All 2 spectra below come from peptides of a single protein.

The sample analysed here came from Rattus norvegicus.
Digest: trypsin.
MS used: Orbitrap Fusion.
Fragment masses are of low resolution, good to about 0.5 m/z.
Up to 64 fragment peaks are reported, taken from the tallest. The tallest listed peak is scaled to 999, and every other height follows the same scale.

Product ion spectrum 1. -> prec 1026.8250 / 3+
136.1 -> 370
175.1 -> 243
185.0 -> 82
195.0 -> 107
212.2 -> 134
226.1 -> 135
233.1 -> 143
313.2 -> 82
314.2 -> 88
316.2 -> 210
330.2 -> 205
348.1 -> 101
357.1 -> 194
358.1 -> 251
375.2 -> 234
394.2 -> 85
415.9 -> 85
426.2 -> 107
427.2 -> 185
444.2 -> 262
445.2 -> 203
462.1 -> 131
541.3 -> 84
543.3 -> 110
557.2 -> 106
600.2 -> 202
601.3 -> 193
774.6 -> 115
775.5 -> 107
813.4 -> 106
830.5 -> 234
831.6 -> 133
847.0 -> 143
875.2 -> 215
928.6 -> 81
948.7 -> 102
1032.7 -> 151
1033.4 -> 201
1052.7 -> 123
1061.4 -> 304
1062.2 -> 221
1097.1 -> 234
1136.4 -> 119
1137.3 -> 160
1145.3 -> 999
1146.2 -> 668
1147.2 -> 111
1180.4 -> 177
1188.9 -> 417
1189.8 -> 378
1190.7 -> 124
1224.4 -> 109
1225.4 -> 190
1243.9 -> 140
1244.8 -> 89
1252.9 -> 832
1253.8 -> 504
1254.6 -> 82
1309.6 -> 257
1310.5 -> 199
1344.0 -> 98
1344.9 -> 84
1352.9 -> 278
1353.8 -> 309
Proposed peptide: NPYSLGASPAGPAFGGSPASSMEDASEVIRR (firm, 99%)
Fragment annotation: y23++ (1145.3); y26++ (1252.9); y24++ (1188.9); Imm-Y (136.1); y21++ (1061.4); y28++ (1352.9); y3+ or b4-H2O+ (444.2); b3-NH3+ (358.1); y1+ (175.1); y7+ (830.5); b3+ (375.2); y17++ (875.2); b3-H2O+ (357.1); y3-NH3+ (427.2); y20++ (1032.7); b2+ (212.2); y7+ M+1 (831.6); b4+ (462.1); y14++ (774.6); y4+ (543.3); y25++ (1224.4); b2-NH3+ (195.0); y3-H2O+ (426.2); b5-H2O+ (557.2); y7-NH3+ (813.4); y18++ (948.7); y2-NH3+ (314.2); y7++ (415.9); y2-H2O+ (313.2); b21-H2O++ or y8-NH3+ (928.6)

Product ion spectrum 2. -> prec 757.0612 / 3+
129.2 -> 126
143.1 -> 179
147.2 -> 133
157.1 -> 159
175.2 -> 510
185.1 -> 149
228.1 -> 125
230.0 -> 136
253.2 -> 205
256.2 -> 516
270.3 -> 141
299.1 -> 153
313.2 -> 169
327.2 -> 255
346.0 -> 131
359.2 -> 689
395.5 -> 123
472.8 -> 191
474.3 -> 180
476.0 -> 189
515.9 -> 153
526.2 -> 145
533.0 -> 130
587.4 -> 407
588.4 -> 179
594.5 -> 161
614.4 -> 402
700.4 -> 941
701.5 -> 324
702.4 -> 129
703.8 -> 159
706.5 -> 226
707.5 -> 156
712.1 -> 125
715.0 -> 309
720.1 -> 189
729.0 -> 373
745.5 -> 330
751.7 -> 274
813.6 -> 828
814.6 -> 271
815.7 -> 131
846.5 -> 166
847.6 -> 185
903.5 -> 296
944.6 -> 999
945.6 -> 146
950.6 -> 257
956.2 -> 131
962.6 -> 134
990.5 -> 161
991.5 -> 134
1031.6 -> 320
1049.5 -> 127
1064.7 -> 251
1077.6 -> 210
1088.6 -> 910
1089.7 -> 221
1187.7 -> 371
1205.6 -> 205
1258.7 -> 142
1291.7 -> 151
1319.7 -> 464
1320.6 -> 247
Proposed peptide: LRQTDMTGSSQNHLLLDALR (firm, 99%)
Fragment annotation: y6+ (700.4); y7+ (813.6); y3+ (359.2); y1+ (175.2); b12+ (1319.7); y5+ (587.4); b5+ (614.4); b13++ (729.0); b6+ (745.5); y6+ M+1 (701.5); b8+ (903.5); y7+ M+1 (814.6); y8+ (950.6); y9+ (1064.7); b12+ M+1 (1320.6); b10+ (1077.6); b2-NH3+ (253.2); b11+ (1205.6); y4+ (474.3); y5+ M+1 (588.4); b7+ (846.5); b11-H2O++ (594.5); b9+ (990.5); y1-H2O+ (157.1); b2+ or y2-H2O+ (270.3); a9+ (962.6); b17++ (956.2); y9++ (533.0)

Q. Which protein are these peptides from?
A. Kinesin-like protein KIF21B (Kif21b, F1M5N7).